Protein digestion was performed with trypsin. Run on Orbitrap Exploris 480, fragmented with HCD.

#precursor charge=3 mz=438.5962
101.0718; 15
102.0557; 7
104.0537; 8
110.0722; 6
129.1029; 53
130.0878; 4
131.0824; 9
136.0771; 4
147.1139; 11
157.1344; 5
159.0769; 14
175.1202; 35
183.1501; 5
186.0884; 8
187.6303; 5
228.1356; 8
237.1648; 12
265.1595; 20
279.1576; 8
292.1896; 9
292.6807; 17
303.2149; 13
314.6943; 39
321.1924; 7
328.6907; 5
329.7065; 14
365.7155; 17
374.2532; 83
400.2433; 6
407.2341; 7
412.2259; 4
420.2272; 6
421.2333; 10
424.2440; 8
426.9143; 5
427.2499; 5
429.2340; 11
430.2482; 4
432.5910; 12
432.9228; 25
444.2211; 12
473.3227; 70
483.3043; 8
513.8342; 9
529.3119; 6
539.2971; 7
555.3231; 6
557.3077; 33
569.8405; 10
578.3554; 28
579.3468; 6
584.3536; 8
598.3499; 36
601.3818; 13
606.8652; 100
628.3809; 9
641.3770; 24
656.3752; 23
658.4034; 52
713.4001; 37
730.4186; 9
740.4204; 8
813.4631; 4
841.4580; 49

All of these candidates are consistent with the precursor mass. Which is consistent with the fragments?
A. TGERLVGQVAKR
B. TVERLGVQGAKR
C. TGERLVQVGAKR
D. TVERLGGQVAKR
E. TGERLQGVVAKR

Option: A; peptide: TGERLVGQVAKR. Matched fragment ions of the b and y series: 21 for A, 9 for B, 15 for C, 15 for D and 15 for E.

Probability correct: 0.99
Peak identities: 606.8652: y11++, 374.2532: y3, 473.3227: y4, 658.4034: y6, 841.4580: b8, 713.4001: b7, 598.3499: y11-NH3++, 175.1202: y1, 557.3077: b5, 578.3554: y10++, 432.9228: prec-NH3+++, 641.3770: y6-NH3, 656.3752: b6, 292.6807: y5-NH3++, 101.0718: Imm-Q, 329.7065: y6++, 159.0769: b2, 601.3818: y5, 303.2149: y2, 444.2211: b4, 237.1648: y4++, 432.5910: prec-H2O+++, 421.2333: b8++, 569.8405: y10-NH3++, 628.3809: a6, 513.8342: y9++, 131.0824: a2, 279.1576: b5++, 228.1356: int QV, 584.3536: y5-NH3, 186.0884: int GQ, 102.0557: Imm-E, 539.2971: b5-H2O, 321.1924: y6-NH3++, 529.3119: a5, 328.6907: b6++, 187.6303: y3++, 412.2259: b8-H2O++, 813.4631: a8